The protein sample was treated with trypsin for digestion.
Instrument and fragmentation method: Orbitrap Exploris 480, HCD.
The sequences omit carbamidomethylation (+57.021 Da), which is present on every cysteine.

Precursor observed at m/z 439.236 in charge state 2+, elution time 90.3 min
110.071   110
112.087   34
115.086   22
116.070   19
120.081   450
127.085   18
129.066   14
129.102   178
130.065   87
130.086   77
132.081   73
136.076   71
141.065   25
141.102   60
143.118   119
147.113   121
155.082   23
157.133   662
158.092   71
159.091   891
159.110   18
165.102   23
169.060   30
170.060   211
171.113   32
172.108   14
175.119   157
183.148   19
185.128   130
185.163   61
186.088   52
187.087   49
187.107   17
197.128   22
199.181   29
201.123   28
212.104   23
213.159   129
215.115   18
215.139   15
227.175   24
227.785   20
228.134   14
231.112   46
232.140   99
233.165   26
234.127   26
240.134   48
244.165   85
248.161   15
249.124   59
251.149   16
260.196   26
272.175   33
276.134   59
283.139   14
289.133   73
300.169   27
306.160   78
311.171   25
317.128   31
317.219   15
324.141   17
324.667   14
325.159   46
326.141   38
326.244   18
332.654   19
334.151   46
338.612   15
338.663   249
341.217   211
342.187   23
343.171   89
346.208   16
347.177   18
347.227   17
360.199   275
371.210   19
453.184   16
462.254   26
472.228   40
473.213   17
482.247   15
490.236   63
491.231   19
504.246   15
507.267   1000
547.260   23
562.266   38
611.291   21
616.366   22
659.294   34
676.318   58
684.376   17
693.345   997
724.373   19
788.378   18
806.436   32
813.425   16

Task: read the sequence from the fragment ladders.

Charge 2+ and m/z 439.236 put the neutral mass of the precursor at 876.457 Da.

y fragments, read from the C-terminus, starting with one water and one proton (19.018):
y1 175.119: +156.101 = R
y2 232.140: +57.021 = G
y3 360.199: +128.059 = Q
y4 507.267: +147.068 = F
y5 693.345: +186.078 = W
y6 806.436: +113.091 = L/I
The last y ion falls 71.03 short of MH+, which corresponds to A

Reading from the N-terminal end, the b series starts at a proton (1.007):
b2 185.128: +184.121 = perhaps A + L/I (order unknown)
b3 371.210: +186.082 = W

The match is ALWFQGR (calculated mass 876.461 Da). Telling L from I takes more than these masses.

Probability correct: 0.99
Fragment ions: imm. R-NH3 at 112.087, imm. F at 120.081, a2 at 157.133, y1-NH3 at 158.092, imm. W at 159.091, y1 at 175.119, b2 at 185.128, internal QG at 186.088, y2-NH3 at 215.115, y2 at 232.140, internal LW-CO at 272.175, internal FQ at 276.134, internal LW at 300.169, y5-NH3++ at 338.663, y3-H2O at 342.187, y3-NH3 at 343.171, y5++ at 347.177, y3 at 360.199, b3 at 371.210, y4-NH3 at 490.236, y4 at 507.267, y5-NH3 at 676.318, y5 at 693.345, y6 at 806.436